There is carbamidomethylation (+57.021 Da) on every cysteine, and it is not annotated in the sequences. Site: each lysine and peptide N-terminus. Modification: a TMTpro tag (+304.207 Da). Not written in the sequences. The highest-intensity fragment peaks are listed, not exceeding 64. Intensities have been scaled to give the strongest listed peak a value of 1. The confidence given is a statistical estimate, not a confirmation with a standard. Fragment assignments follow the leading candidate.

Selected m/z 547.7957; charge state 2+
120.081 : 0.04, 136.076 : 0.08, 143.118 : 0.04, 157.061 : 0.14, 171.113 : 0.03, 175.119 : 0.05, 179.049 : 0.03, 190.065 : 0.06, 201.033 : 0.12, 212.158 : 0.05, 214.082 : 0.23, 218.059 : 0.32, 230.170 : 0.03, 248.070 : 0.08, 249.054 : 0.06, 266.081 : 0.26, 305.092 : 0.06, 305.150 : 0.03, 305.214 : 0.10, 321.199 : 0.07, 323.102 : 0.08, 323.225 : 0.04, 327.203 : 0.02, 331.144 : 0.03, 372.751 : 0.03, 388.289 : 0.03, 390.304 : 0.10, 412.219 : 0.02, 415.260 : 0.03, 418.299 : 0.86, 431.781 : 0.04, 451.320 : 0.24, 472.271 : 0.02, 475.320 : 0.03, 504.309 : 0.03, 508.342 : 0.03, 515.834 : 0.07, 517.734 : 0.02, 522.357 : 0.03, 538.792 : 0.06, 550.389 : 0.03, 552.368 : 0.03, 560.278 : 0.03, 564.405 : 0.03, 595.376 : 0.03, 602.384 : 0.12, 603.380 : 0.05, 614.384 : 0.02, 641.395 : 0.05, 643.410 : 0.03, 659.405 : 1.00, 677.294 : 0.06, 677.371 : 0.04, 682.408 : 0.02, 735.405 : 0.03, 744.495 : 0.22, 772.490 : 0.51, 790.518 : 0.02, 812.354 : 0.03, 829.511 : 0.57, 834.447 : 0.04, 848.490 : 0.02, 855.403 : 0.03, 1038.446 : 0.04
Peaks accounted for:
b4	659.405
b1	418.299
b6	829.511
b5	772.490
GC internal	218.059
y2	266.081
a5	744.495
b3	602.384
whole tag	305.214
a1	390.304
y3	323.102
y2-H2O	248.070
parent-H2O++	538.792
y7	677.294
GC-CO internal	190.065
y3-H2O	305.092
b4-H2O	641.395
GI-CO internal	143.118
IGC internal	331.144
GI internal	171.113
PSGIG internal	412.219
Peptide call: LPSGIGCS
Posterior probability: 0.98
Mods: only the fixed ones
Chemical formula: C40[13C]7H80N10[15N]2O15S
Precursor error: +0.6 ppm
Matched intensity: 69%
Backbone bonds with an ion: 5 of 7
Species: Mus musculus
Specificity: one end was not made by the enzyme
Residues the ladder does not order: P2-S3, C7-S8

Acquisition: Organism: Mus musculus. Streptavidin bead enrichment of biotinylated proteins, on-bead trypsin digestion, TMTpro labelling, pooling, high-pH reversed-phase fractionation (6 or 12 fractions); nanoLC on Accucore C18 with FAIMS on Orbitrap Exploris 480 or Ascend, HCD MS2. Sample conditions: extract: streptavidin-enriched biotinylated proteins; fraction: fraction 6. Digested with trypsin. Fragmented using HCD.